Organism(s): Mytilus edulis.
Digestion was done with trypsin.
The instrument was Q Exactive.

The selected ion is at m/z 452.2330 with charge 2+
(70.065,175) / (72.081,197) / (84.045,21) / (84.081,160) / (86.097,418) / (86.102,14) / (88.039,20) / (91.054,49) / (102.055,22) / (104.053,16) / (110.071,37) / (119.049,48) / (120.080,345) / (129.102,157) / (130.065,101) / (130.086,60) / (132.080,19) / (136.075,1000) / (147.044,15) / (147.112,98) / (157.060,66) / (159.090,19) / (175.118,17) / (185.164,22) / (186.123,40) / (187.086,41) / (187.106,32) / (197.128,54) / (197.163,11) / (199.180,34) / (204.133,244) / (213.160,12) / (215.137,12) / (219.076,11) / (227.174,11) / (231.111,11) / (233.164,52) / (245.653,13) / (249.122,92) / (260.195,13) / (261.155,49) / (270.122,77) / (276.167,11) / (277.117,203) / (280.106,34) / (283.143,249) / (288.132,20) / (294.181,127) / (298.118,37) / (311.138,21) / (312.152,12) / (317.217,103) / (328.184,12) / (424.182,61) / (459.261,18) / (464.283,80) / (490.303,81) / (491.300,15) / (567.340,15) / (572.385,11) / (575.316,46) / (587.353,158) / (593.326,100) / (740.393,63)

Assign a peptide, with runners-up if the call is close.
  YFEFIGK (prob. 99%)

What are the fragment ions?
84.045,imm E-18
84.081,imm K-17
86.097,imm L/I
102.055,imm E
120.080,imm F
129.102,y1-18
130.086,y1-17
136.075,imm Y
147.112,y1
186.123,y2-18
187.106,y2-17
204.133,y2
249.122,internal FE-28
277.117,internal FE
283.143,a2
311.138,b2
317.217,y3
424.182,internal FEF
464.283,y4
575.316,y5-18
593.326,y5
740.393,y6

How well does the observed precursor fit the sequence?
The calculated m/z equals 452.2342; accordingly, the error equals -2.6 ppm.

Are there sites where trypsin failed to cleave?
It has none.

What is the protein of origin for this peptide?
E3 ubiquitin-protein ligase (MEDL_45704, A0A8S3TH29), residues 601 to 607.